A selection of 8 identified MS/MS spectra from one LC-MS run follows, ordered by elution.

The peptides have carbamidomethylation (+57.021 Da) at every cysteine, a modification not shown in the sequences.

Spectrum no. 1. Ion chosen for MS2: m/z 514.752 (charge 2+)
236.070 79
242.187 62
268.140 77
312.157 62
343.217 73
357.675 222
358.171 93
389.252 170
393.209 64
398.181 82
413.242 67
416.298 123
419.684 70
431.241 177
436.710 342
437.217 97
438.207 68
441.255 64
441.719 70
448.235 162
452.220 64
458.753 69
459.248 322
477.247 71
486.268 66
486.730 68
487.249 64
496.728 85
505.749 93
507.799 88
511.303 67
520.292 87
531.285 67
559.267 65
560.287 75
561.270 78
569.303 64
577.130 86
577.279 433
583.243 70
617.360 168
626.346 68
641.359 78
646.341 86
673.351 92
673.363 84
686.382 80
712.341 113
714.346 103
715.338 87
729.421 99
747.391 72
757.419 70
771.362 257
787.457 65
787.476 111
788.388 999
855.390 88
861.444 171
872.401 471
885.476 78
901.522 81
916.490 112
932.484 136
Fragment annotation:
* 448.235 = y3 +ICR
* 577.279 = y4 +E
* 714.346 = y5 +H
* 357.675 = y5²⁺
* 771.362 = y6 +G
* 872.401 = y7 +T
* 436.710 = y7²⁺
* 452.220 = b5
* 559.267 = y4-H2O
* 855.390 = y7-NH3
* 477.247 = y8-H2O²⁺
* 505.749 = parent-H2O²⁺
* 437.217 = int(GHEI)
Putative peptide: GVTGHEICR
Posterior probability: 99%

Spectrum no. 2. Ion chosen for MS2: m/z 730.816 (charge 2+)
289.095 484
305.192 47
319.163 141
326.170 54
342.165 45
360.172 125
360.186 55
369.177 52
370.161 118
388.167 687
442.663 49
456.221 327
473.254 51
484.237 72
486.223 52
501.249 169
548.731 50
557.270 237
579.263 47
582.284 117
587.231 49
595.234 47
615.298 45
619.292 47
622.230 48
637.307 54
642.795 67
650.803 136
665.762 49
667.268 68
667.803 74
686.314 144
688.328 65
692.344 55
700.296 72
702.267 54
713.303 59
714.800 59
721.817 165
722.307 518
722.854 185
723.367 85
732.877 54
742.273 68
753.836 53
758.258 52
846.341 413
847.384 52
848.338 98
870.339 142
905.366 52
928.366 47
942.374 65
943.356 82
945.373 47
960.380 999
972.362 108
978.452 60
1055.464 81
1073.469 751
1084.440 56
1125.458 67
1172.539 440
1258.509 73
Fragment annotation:
* 319.163 = y3 +DGK
* 456.221 = y4 +H
* 557.270 = y5 +T
* 686.314 = y6 +E
* 846.341 = y7 +C
* 960.380 = y8 +N
* 1073.469 = y9 +I
* 1172.539 = y10 +V
* 650.803 = y11²⁺ +Q
* 289.095 = b2 +CQ
* 388.167 = b3 +V
* 501.249 = b4 +I
* 615.298 = b5 +N
* 942.374 = y8-H2O
* 943.356 = y8-NH3
* 1055.464 = y9-H2O
* 370.161 = b3-H2O
* 1125.458 = b9-NH3
* 360.172 = a3
* 473.254 = a4
* 721.817 = parent-H2O²⁺
* 722.307 = parent-NH3²⁺
Putative peptide: CQVINCETHDGK
Posterior probability: 99%

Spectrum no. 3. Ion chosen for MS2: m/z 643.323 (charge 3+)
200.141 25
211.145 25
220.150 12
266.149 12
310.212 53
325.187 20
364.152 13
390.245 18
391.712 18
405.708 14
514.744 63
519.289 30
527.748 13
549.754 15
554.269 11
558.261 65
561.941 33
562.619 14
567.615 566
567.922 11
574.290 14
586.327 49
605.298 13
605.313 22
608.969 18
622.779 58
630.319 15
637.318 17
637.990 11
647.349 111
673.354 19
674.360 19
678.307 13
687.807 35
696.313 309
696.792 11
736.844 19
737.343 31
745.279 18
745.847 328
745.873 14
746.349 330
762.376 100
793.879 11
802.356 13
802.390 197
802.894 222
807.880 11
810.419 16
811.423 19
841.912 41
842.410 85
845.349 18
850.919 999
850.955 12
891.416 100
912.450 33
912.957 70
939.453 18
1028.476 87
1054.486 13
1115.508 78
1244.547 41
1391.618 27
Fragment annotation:
* 390.245 = y3 +SKR
* 519.289 = y4 +E
* 647.349 = y5 +Q
* 762.376 = y6 +D
* 891.416 = y7 +E
* 1028.476 = y8 +H
* 514.744 = y8²⁺
* 1115.508 = y9 +S
* 558.261 = y9²⁺
* 1244.547 = y10 +E
* 622.779 = y10²⁺
* 1391.618 = y11 +F
* 696.313 = y11²⁺
* 745.847 = y12²⁺ +V
* 802.390 = y13²⁺ +L
* 850.919 = y14²⁺ +P
* 567.615 = y14³⁺
* 325.187 = b3 +NLP
* 630.319 = y5-NH3
* 687.807 = y11-NH3²⁺
* 736.844 = y12-H2O²⁺
* 793.879 = y13-NH3²⁺
* 841.912 = y14-H2O²⁺
* 842.410 = y14-NH3²⁺
* 200.141 = a2
* 637.318 = parent-H2O³⁺
* 211.145 = int(LP)
* 310.212 = int(PLV)
* 364.152 = int(FES)
* 586.327 = int(PLVFE)
* 673.354 = int(PLVFES)
* 737.343 = y12-H2O²⁺ M+1
* 746.349 = y12²⁺ M+1
* 802.894 = y13²⁺ M+1
Putative peptide: NLPLVFESHEDQESKR
Posterior probability: 99%

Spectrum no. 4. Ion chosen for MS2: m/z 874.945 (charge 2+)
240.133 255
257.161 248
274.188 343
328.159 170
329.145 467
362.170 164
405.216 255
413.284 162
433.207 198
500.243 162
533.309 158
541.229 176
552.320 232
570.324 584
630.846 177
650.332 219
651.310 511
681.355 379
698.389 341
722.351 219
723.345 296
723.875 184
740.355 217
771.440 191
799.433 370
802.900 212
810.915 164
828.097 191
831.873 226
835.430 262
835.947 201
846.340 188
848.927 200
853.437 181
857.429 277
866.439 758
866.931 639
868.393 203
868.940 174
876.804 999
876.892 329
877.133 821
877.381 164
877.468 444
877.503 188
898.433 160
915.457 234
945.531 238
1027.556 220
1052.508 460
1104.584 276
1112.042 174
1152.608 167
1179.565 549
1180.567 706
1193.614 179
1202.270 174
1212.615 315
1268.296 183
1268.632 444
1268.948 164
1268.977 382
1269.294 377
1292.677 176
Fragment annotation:
* 433.207 = y3 +EER
* 651.310 = y5 +AF
* 722.351 = y6 +A
* 835.430 = y7 +I
* 1179.565 = y10 +QTD
* 257.161 = b2 +KQ
* 570.324 = b5 +EAI
* 698.389 = b6 +Q
* 799.433 = b7 +T
* 1027.556 = b9 +DI
* 240.133 = b2-NH3
* 552.320 = b5-H2O
* 681.355 = b6-NH3
* 1152.608 = b11-NH3
* 650.332 = b12-NH3²⁺
* 771.440 = a7
* 866.439 = parent-NH3²⁺
* 329.145 = int(QEA)
* 1180.567 = y10 M+1
Putative peptide: KQEAIQTDIAAFEER
Posterior probability: 99%

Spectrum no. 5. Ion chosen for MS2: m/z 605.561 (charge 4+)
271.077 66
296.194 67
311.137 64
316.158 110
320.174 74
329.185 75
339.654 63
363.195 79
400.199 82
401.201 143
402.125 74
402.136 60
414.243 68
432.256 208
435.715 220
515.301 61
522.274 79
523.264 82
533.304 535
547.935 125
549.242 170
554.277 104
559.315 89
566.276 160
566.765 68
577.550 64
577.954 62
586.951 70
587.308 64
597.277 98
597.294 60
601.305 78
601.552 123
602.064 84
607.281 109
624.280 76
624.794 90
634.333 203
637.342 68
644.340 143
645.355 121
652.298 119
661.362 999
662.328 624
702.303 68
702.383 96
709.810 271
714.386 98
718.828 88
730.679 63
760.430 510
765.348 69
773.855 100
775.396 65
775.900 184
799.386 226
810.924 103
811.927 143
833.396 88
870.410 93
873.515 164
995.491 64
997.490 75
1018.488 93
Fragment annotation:
* 432.256 = y4
* 533.304 = y5 +T
* 661.362 = y6 +Q
* 760.430 = y7 +V
* 873.515 = y8 +L
* 775.396 = y14²⁺
* 810.924 = y15²⁺ +A
* 549.242 = b4
* 662.328 = b5 +L
* 799.386 = b6 +H
* 400.199 = b6²⁺
* 870.410 = b7 +A
* 435.715 = b7²⁺
* 566.276 = b9²⁺ +FN
* 652.298 = b11²⁺ +DG
* 709.810 = b12²⁺ +D
* 773.855 = b13²⁺ +K
* 586.951 = b15³⁺ +LV
* 316.158 = y3-NH3
* 414.243 = y4-H2O
* 515.301 = y5-H2O
* 644.340 = y6-NH3
* 765.348 = b13-NH3²⁺
* 634.333 = a5
* 601.305 = parent-NH3⁴⁺
* 320.174 = int(RY)
* 402.125 = int(NDGD)
* 601.552 = parent-NH3⁴⁺ M+1
Putative peptide: DRYNLHAFNDGDKLVQTVASR
Posterior probability: 99%

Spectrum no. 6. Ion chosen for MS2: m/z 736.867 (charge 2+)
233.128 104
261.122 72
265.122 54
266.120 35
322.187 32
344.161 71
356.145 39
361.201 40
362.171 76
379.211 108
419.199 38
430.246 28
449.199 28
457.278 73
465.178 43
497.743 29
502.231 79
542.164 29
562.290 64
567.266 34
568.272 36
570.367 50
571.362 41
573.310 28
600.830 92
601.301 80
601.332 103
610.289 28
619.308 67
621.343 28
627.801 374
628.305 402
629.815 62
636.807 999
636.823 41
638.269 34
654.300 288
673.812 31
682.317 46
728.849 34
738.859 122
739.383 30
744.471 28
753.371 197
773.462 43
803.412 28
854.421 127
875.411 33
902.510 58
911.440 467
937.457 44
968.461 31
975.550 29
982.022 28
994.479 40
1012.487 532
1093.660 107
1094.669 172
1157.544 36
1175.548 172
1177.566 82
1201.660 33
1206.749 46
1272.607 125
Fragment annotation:
* 322.187 = y2 +FR
* 567.266 = y4 +NM
* 654.300 = y5 +S
* 753.371 = y6 +V
* 854.421 = y7 +T
* 911.440 = y8 +G
* 1012.487 = y9 +T
* 1175.548 = y10 +Y
* 1272.607 = y11 +P
* 636.807 = y11²⁺
* 562.290 = b5
* 619.308 = b6 +G
* 419.199 = y7-NH3²⁺
* 994.479 = y9-H2O
* 497.743 = y9-H2O²⁺
* 1157.544 = y10-H2O
* 627.801 = y11-H2O²⁺
* 601.301 = b6-H2O
* 233.128 = int(PY-CO)
* 261.122 = int(PY)
* 344.161 = int(PYT-H2O)
* 362.171 = int(PYT)
* 628.305 = y11-H2O²⁺ M+1
Putative peptide: SLPYTGTVSNMFR
Posterior probability: 99%

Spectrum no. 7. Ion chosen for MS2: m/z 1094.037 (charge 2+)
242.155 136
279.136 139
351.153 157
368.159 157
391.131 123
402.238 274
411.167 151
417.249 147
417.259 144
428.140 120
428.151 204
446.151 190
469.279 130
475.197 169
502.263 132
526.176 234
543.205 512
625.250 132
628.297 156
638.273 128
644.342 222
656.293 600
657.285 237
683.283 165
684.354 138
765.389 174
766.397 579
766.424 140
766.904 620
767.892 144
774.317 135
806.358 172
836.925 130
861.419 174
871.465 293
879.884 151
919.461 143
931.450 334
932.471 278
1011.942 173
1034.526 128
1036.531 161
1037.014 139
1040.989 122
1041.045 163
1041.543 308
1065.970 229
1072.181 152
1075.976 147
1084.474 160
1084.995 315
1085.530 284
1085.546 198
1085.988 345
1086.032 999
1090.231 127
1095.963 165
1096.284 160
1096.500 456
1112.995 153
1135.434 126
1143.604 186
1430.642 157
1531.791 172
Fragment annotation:
* 417.259 = y3 +NKR
* 931.450 = y8
* 1143.604 = y10 +VI
* 1531.791 = y14
* 766.397 = y14²⁺
* 871.465 = y16²⁺ +PI
* 1036.531 = y19²⁺ +ESN
* 446.151 = b4
* 543.205 = b5 +P
* 656.293 = b6 +I
* 428.140 = b4-H2O
* 526.176 = b5-NH3
* 638.273 = b6-H2O
* 628.297 = a6
* 1085.530 = parent-NH3²⁺
* 417.249 = int(GFVI)
* 766.904 = y14²⁺ M+1
Putative peptide: DESNPIPSGFVIANDVDNKR
Posterior probability: 90%

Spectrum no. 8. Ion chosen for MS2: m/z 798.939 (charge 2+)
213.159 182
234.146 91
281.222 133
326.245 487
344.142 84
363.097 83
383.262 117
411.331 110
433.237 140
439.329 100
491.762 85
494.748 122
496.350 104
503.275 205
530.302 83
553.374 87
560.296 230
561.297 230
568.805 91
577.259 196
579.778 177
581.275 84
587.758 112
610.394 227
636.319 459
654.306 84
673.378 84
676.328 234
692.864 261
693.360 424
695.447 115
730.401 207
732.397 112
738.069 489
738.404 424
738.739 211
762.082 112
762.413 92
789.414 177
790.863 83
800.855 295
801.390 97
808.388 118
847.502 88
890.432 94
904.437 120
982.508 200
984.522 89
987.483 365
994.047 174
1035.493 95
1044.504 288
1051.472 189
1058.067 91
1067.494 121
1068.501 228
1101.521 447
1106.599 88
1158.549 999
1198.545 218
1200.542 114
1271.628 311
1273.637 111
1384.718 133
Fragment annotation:
* 503.275 = y4
* 560.296 = y5 +G
* 673.378 = y6 +L
* 730.401 = y7 +G
* 890.432 = y8 +C
* 987.483 = y9 +P
* 1044.504 = y10 +G
* 1101.521 = y11 +G
* 1158.549 = y12 +G
* 579.778 = y12²⁺
* 1271.628 = y13 +I
* 636.319 = y13²⁺
* 1384.718 = y14 +I
* 692.864 = y14²⁺
* 213.159 = b2 +IV
* 326.245 = b3 +I
* 439.329 = b4 +I
* 496.350 = b5 +G
* 553.374 = b6 +G
* 610.394 = b7 +G
* 411.331 = a4
Putative peptide: IVIIGGGPCGLGAAWR
Posterior probability: 99%
Likely co-fragmented peptide: LLTAMYDLVGETDR, charge 2, m/z 798.90; its peaks: b5 530.302, y5 577.259, y6 676.328, b6 693.360, y7 789.414, b7 808.388, y8 904.437, y10 1198.545

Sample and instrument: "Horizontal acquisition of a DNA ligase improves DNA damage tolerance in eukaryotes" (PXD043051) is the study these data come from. The sample derives from Adineta vaga. Conditions of this sample: material: whole animal soluble protein extract. The enzyme used for digestion was trypsin. Acquisition instrument: timsTOF Pro.